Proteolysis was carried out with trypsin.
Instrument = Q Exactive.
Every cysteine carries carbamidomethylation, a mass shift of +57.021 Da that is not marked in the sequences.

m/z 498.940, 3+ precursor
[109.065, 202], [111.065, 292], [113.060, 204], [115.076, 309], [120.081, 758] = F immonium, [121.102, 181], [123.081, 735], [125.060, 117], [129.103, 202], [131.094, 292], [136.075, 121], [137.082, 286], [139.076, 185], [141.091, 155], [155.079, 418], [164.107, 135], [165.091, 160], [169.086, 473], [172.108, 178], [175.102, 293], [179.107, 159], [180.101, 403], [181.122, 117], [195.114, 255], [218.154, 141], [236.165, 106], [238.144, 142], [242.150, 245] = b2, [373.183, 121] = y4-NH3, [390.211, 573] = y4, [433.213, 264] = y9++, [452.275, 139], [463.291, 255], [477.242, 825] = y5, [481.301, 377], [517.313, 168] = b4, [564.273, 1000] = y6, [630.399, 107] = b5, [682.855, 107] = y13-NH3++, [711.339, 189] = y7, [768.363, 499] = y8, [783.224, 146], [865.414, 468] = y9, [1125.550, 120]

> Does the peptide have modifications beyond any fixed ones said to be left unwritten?
No, nothing to report.

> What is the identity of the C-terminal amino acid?
Arginine, R.

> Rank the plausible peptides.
{"IQKFLPGFSSGASR": 0.99}

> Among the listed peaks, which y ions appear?
y4, y5, y6, y7, y8 and y9.